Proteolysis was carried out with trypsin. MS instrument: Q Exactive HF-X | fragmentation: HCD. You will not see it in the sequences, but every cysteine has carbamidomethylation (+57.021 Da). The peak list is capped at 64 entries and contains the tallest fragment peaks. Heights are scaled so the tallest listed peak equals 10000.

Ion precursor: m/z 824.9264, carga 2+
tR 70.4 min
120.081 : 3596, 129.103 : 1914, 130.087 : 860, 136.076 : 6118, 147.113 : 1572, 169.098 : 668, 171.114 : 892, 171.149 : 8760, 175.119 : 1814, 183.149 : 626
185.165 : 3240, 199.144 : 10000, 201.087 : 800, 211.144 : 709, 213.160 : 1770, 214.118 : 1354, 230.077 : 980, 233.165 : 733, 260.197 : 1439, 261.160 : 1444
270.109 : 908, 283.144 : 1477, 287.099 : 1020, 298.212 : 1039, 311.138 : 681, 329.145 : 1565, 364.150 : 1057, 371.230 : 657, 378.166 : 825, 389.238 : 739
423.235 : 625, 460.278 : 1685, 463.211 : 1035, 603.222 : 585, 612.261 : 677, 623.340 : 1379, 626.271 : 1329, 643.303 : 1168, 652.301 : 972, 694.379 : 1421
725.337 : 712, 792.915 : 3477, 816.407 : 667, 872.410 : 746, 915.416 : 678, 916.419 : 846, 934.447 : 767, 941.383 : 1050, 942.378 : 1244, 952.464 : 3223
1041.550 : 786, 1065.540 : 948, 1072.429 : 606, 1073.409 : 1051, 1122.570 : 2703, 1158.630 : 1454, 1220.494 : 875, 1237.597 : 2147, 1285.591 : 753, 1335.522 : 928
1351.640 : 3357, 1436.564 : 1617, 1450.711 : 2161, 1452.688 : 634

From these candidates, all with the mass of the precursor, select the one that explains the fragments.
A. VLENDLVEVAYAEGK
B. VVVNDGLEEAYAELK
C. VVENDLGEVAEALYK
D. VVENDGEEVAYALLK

VVVNDGLEEAYAELK, choice B. Per candidate, the matched b and y ions number 2 for A, 14 for B, 5 for C and 4 for D.

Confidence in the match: 0.99
Peak identities:
129.103 y1-H2O
130.087 y1-NH3
136.076 immonium Y
147.113 y1
171.114 int(GL)
171.149 a2
199.144 b2
201.087 int(EA)
214.118 int(VN)
230.077 int(ND)
260.197 y2
287.099 int(NDG)
298.212 b3
329.145 int(VND)
364.150 int(EAY)
371.230 y3-H2O
389.238 y3
460.278 y4
623.340 y5
694.379 y6
816.407 precursor-NH3++
934.447 y8-H2O
952.464 y8
1065.540 y9
1122.570 y10
1237.597 y11
1351.640 y12
1450.711 y13